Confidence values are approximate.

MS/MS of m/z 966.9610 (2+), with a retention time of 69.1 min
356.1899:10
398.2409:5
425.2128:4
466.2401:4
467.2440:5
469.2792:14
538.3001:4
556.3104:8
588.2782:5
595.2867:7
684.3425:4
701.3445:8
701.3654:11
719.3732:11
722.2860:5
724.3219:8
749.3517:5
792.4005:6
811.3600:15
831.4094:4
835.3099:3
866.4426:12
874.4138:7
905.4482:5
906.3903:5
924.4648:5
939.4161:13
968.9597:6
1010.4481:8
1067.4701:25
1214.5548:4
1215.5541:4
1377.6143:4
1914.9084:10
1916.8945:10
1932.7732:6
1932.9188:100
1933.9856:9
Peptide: ANAVLSYFGAQSEEYQR (99%)
Precursor mass error: +3.2 ppm; Protein match: Tail sheath (A0AB39AIR5); Neutral mass: 1931.907 Da; Termini: one end was not made by the enzyme; Residues whose order the peaks leave open: A1-N2, A3-V4, Y15-R17
Ion assignments: 466.2401: y3, 595.2867: y4, 724.3219: y5, 811.3600: y6, 939.4161: y7, 1010.4481: y8, 1067.4701: y9, 1214.5548: y10, 1377.6143: y11, 874.4138: y15^2, 356.1899: b4, 469.2792: b5, 556.3104: b6, 719.3732: b7, 866.4426: b8, 538.3001: b6-H2O, 701.3654: b7-H2O, 905.4482: b9-H2O, 1932.9188: precursor, 398.2409: internal-NAVL, 1215.5541: y10+i

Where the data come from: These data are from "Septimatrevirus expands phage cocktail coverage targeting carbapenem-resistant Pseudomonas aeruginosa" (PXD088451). Proteins extracted in SDT buffer at 95°C, FASP digestion with trypsin, peptides extracted with formic acid/acetonitrile into PEG-preloaded vials; nanoLC (RSLC, 2-column, 108 min) DDA on timsTOF HT. Digestion was done with trypsin. Instrument for these spectra: timsTOF HT.